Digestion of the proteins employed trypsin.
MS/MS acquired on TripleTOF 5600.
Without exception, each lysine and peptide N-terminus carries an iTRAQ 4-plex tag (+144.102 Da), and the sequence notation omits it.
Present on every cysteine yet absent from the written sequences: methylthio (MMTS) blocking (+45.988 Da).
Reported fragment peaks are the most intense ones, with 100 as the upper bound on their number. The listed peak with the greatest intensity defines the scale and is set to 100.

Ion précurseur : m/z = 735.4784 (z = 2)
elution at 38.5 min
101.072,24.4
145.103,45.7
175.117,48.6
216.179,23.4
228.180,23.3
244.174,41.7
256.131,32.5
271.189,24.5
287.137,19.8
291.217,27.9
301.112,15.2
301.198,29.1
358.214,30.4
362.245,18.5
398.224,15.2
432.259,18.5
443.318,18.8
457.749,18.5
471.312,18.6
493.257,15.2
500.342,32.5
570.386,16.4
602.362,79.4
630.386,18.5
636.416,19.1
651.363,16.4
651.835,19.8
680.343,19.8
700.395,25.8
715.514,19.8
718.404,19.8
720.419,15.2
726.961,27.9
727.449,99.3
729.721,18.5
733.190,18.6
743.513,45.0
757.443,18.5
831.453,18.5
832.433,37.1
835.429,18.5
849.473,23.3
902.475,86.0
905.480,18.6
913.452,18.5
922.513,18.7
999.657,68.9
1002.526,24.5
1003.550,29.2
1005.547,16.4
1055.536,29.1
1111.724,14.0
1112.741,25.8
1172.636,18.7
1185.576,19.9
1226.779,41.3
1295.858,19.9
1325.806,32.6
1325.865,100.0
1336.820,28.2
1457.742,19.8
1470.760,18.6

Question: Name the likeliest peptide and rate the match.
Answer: VNLKPSALALR
Estimated confidence: 99%

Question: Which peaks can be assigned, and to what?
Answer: 175.117: y1, 216.179: a1, 244.174: b1, 256.131: int PSA, 358.214: b2, 443.318: a3, 471.312: b3, 630.386: y6, 715.514: a4, 726.961: precursor-NH3++, 727.449: y7, 743.513: b4, 999.657: y8, 1111.724: b8, 1112.741: y9, 1226.779: y10, 1295.858: b10

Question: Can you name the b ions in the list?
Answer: b1, b2, b3, b4, b8 and b10.